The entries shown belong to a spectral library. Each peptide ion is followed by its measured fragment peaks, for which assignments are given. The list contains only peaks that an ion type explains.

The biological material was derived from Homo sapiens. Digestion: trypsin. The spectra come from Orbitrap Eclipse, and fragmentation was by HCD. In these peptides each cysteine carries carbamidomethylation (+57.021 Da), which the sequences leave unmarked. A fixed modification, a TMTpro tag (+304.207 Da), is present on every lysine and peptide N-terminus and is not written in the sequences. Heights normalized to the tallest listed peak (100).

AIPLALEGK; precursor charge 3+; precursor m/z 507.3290
157.133	6	int. LA-28
183.149	4	int. IP-28
185.128	2	int. LA
211.144	3	int. IP
215.139	5	int. LE-28
226.163	5	y1(2+)
243.134	3	int. LE
254.674	4	y2(2+)
282.181	4	int. PLA
305.214	7	intact tag
348.256	4	a1
376.251	33	b1
451.320	16	y1
461.340	6	a2
489.335	100	b2
586.388	2	b3
619.372	6	y3-18
637.383	21	y3
671.477	5	a4
699.471	28	b4
742.512	2	a5
750.467	5	y4
770.509	25	b5
821.505	2	y5
883.591	1	b6
Conf.: 99%